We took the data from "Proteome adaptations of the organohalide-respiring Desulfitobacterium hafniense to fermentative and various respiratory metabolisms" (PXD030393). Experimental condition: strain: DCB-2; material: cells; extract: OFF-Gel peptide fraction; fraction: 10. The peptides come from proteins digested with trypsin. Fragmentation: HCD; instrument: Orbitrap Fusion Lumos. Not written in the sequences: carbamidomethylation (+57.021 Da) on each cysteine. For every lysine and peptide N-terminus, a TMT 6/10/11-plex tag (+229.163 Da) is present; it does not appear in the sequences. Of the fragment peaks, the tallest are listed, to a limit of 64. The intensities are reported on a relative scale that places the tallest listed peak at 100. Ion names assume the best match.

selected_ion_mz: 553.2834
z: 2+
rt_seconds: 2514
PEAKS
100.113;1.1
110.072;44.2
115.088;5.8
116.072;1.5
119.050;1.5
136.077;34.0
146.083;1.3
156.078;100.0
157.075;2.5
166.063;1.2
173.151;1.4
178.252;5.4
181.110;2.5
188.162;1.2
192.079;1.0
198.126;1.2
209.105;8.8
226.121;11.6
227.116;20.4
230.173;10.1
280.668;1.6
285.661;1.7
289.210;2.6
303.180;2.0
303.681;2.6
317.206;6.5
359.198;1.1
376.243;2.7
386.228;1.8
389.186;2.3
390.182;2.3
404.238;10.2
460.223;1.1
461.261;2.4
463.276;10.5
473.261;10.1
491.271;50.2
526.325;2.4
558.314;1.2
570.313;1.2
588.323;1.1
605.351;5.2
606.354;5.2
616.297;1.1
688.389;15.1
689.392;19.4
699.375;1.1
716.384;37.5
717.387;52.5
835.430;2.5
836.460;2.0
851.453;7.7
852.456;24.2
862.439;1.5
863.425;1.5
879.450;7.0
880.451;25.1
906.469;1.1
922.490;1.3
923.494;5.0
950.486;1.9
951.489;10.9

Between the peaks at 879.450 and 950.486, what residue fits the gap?
Between the peaks lies a gap of 71.036, matching alanine (A), for which the residue mass is 71.037.

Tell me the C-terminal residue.
H, histidine.

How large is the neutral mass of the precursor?
The expression (m/z − 1.00728) × 2 evaluates to 1104.552 Da.

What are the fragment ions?
110.072	imm H
136.077	imm Y
156.078	y1
198.126	int. PQ-CO
209.105	y2-H2O
226.121	int. PQ
227.116	y2
230.173	intact tag
289.210	a1
317.206	b1
376.243	a2
386.228	b2-H2O
389.186	int. PQY
390.182	y3
404.238	b2
460.223	int. PQYA
463.276	a3
473.261	b3-H2O
491.271	b3
570.313	b4-H2O
588.323	b4
688.389	a5
716.384	b5
851.453	a6
879.450	b6
922.490	a7
950.486	b7

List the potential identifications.
SSSPQYAH
Probability: 99%

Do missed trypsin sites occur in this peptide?
No, none.

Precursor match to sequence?
Against the calculated m/z of 553.2774, the error is +10.8 ppm.

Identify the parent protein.
site-specific DNA-methyltransferase (adenine-specific) (Dhaf_3954, B8FSH9), residues 441 to 448.